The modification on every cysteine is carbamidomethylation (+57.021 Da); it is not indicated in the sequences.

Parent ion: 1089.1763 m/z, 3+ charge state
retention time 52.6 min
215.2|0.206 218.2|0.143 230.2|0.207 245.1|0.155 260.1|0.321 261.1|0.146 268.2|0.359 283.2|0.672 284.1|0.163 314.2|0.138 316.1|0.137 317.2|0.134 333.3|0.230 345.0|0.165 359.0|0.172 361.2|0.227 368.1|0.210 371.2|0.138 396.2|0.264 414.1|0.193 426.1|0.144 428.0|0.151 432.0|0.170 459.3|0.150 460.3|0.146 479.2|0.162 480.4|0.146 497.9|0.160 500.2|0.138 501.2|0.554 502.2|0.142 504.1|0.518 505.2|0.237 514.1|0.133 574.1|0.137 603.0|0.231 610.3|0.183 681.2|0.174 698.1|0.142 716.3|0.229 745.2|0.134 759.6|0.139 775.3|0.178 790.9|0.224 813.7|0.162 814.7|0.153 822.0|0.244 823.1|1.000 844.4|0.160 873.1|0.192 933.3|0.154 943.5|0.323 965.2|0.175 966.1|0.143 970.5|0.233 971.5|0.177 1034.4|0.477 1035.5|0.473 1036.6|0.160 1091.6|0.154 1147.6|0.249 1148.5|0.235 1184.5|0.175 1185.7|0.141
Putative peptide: VDTQSDESVDTCPSTPGQLTLGNM(+15.99)LVDELK
Est. probability: 0.99
Calculated mass: 3264.5014 Da
Backbone bonds with an ion: 10 of 29
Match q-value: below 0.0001
Protein: Peptidase T (pepT, P55179)
Species: Bacillus subtilis
Precursor neutral mass: 3264.507 Da
Residues the ladder does not order: V1-D2, Q4-E7, S8-C12, P13-S14, T15-T20, G22-M24, L25-V26, D27-E28, L29-K30
What each peak is:
215.2|0.206[b2+] 218.2|0.143[?] 230.2|0.207[?] 245.1|0.155[?] 260.1|0.321[y2+] 261.1|0.146[?] 268.2|0.359[?] 283.2|0.672[?] 284.1|0.163[?] 314.2|0.138[?] 316.1|0.137[b3+] 317.2|0.134[?] 333.3|0.230[?] 345.0|0.165[?] 359.0|0.172[?] 361.2|0.227[?] 368.1|0.210[?] 371.2|0.138[y3-H2O+] 396.2|0.264[?] 414.1|0.193[?] 426.1|0.144[b4-H2O+] 428.0|0.151[?] 432.0|0.170[?] 459.3|0.150[?] 460.3|0.146[?] 479.2|0.162[?] 480.4|0.146[?] 497.9|0.160[?] 500.2|0.138[?] 501.2|0.554[?] 502.2|0.142[?] 504.1|0.518[y4+] 505.2|0.237[y4+ iso1] 514.1|0.133[b5-NH3+] 574.1|0.137[?] 603.0|0.231[?] 610.3|0.183[?] 681.2|0.174[?] 698.1|0.142[?] 716.3|0.229[y6+] 745.2|0.134[?] 759.6|0.139[?] 775.3|0.178[b7+] 790.9|0.224[?] 813.7|0.162[?] 814.7|0.153[?] 822.0|0.244[?] 823.1|1.000[?] 844.4|0.160[?] 873.1|0.192[y16++] 933.3|0.154[?] 943.5|0.323[?] 965.2|0.175[y18++] 966.1|0.143[?] 970.5|0.233[?] 971.5|0.177[?] 1034.4|0.477[y9+] 1035.5|0.473[?] 1036.6|0.160[?] 1091.6|0.154[?] 1147.6|0.249[y10+] 1148.5|0.235[?] 1184.5|0.175[?] 1185.7|0.141[?]

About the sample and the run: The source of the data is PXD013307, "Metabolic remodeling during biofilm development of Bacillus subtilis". The sample was obtained from Bacillus subtilis subsp. subtilis NCIB 3610 = ATCC 6051 = DSM 10. The sample: strain: NCIB 3610; material: pellicle biofilm cells; time: 28 h. The digest was prepared with trypsin. Precursor fragmentation: HCD. Fragment masses are of low resolution, good to about 0.5 m/z.